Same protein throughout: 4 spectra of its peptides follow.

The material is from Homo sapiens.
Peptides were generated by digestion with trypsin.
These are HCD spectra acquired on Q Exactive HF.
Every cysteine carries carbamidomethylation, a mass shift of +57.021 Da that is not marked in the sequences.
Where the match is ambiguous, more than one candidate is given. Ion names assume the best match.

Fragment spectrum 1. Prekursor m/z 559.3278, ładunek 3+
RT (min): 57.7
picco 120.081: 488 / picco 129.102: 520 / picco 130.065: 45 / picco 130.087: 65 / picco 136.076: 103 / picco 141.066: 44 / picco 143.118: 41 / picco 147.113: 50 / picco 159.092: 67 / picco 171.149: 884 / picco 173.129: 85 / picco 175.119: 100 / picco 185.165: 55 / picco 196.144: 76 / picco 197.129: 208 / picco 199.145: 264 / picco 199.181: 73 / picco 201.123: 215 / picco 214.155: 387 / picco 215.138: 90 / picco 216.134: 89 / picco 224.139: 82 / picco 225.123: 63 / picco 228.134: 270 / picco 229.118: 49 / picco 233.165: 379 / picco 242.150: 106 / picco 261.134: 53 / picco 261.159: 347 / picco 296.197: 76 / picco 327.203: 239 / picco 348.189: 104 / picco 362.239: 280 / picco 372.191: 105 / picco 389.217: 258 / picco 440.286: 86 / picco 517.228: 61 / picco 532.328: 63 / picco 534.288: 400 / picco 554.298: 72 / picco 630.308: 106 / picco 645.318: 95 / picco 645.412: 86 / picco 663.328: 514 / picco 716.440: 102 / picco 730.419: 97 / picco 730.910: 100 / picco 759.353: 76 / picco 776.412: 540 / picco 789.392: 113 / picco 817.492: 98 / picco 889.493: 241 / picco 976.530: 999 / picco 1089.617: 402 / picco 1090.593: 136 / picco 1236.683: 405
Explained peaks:
y1 147.113
y3 362.239
y5 534.288
y6 663.328
y7 776.412
y8 889.493
y9 976.530
y10 1089.617
y11 1236.683
b2 199.145
b3 327.203
b4 440.286
y1-H2O 129.102
y1-NH3 130.087
y6-H2O 645.318
y13-H2O++ 730.419
y13-NH3++ 730.910
a2 171.149
internal-IS-CO 173.129
internal-IS 201.123
internal-QL-CO 214.155
internal-SK 216.134
internal-VQ 228.134
internal-LF-CO 233.165
internal-QL 242.150
internal-LF 261.159
internal-FIS 348.189
internal-QLF 389.217
immonium F 120.081
Interpretation: VVQLFISLLEGDSKK
Match probability: 0.99
Close rivals: none in contention

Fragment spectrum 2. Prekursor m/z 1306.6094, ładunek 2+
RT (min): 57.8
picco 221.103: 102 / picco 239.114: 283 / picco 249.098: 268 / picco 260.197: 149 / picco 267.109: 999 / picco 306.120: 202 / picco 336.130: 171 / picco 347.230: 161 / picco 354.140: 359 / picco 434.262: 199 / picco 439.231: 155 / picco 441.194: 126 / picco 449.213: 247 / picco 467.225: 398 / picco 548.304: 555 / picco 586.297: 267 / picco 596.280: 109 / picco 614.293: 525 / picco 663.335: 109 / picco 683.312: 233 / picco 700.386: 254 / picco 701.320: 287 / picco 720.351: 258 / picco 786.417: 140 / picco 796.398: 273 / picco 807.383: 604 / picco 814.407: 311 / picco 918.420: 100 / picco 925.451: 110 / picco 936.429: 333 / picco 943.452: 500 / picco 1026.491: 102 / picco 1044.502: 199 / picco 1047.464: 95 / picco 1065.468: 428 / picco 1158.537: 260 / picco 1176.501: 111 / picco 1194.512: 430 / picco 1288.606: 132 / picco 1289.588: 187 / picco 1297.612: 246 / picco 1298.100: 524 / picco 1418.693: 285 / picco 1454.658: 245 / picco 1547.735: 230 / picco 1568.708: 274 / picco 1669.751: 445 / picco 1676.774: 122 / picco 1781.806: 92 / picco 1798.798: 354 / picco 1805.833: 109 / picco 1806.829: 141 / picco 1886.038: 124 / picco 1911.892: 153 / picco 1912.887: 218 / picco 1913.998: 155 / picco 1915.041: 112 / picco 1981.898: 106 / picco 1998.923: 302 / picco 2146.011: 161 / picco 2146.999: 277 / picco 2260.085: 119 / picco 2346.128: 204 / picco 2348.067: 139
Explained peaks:
y2 260.197
y3 347.230
y4 434.262
y5 548.304
y6 663.335
y7 720.351
y8 807.383
y9 936.429
y10 1065.468
y11 1194.512
y13 1454.658
y14 1568.708
y15 1669.751
y16 1798.798
y17 1911.892
y18 1998.923
b2 267.109
b3 354.140
b4 467.225
b5 614.293
b6 701.320
b7 814.407
b8 943.452
b9 1044.502
b10 1158.537
b12 1418.693
b13 1547.735
b14 1676.774
b15 1805.833
y9-H2O 918.420
y10-H2O 1047.464
y11-H2O 1176.501
y12-H2O 1289.588
y18-NH3 1981.898
b2-H2O 249.098
b3-H2O 336.130
b4-H2O 449.213
b5-H2O 596.280
b6-H2O 683.312
b7-H2O 796.398
b8-H2O 925.451
b9-H2O 1026.491
a2 239.114
a4 439.231
a5 586.297
a7 786.417
prec-H2O++ 1297.612
prec-NH3++ 1298.100
b15 M+1 1806.829
y17 M+1 1912.887
Interpretation: HESLFSLETNFLEEESGDNSSLK
Match probability: 0.99
Close rivals: none in contention

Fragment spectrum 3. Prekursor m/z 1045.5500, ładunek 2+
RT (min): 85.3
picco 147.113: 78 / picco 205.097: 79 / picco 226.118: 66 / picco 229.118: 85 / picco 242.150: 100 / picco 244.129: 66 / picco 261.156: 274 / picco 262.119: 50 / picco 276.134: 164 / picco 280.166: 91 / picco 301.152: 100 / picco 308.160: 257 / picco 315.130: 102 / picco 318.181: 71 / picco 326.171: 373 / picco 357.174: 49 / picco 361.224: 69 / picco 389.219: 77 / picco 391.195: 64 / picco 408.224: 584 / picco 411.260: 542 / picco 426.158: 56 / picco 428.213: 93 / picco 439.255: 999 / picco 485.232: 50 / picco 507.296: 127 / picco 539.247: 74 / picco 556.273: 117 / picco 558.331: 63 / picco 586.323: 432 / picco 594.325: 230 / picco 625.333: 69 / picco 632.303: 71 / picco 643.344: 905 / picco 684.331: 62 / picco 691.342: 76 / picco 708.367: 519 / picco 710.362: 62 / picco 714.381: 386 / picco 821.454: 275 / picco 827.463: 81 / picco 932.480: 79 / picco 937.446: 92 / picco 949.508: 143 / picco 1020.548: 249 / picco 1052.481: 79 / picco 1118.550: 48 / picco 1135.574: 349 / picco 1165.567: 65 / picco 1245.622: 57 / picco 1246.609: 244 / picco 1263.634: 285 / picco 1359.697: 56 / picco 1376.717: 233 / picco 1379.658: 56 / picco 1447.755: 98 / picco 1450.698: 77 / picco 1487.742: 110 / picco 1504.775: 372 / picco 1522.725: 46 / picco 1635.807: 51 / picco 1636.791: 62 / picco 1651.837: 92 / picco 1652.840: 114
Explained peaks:
y1 147.113
y2 261.156
y3 408.224
y4 507.296
y5 594.325
y6 708.367
y7 821.454
y8 949.508
y9 1020.548
y10 1135.574
y11 1263.634
y12 1376.717
y13 1447.755
y14 1504.775
y15 1651.837
b3 326.171
b4 439.255
b5 586.323
b6 643.344
b7 714.381
b8 827.463
y2-NH3 244.129
y3-NH3 391.195
y6-NH3 691.342
y8-NH3 932.480
y10-NH3 1118.550
y11-H2O 1245.622
y11-NH3 1246.609
y12-NH3 1359.697
y14-NH3 1487.742
b3-H2O 308.160
b6-H2O 625.333
a4 411.260
a5 558.331
internal-FG 205.097
internal-LQ 242.150
internal-FN 262.119
internal-FGA 276.134
internal-NSV 301.152
internal-QDA 315.130
internal-LFG 318.181
internal-LQD 357.174
internal-LFGA 389.219
internal-ALQD 428.213
y15 M+1 1652.840
Interpretation: (pyro)-QTLLFGALQDAQINSVFNK
Match probability: 0.99
Close rivals: none in contention

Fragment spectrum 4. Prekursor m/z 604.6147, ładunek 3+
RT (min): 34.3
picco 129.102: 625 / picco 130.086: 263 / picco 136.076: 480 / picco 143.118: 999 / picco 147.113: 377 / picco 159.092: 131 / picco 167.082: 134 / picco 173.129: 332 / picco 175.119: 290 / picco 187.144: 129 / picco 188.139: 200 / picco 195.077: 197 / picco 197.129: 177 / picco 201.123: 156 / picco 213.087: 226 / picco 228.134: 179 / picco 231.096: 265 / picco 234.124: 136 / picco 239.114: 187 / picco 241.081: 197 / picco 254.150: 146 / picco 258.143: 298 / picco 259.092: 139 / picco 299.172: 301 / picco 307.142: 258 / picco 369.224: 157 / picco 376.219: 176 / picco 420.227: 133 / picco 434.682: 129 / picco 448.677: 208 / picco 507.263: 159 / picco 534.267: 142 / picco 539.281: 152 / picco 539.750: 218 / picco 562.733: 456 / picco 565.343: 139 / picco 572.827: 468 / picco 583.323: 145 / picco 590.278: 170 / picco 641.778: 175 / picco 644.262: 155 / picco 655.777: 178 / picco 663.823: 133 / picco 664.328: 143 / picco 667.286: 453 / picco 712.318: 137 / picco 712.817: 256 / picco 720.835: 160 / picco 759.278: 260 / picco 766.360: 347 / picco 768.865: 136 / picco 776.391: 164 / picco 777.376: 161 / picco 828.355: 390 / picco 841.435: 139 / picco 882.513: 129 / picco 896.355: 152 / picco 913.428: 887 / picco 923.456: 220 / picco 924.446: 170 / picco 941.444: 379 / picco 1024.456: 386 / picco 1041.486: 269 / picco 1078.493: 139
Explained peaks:
y1 147.113
y3 376.219
y4 539.281
y6 828.355
y7 941.444
y8 1078.493
y8++ 539.750
y9++ 590.278
y10++ 663.823
y11++ 720.835
y12++ 777.376
b2 259.092
y1-H2O 129.102
y1-NH3 130.086
y2-NH3 258.143
y11-NH3++ 712.318
y12-NH3++ 768.865
b2-H2O 241.081
a2 231.096
immonium Y 136.076
y10++ M+1 664.328
Interpretation: EELNFTHICEYTQK
Match probability: 0.99
Close rivals: none in contention

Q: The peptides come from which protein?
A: U3 small nucleolar RNA-associated protein 25 homolog (UTP25, Q68CQ4).

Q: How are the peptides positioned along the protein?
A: HESLFSLETNFLEEESGDNSSLK (162-184), VVQLFISLLEGDSKK (368-382), QTLLFGALQDAQINSVFNK (530-548), EELNFTHICEYTQK (634-647).

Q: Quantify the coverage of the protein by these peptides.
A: Covered: 71 of 756 residues = 9%.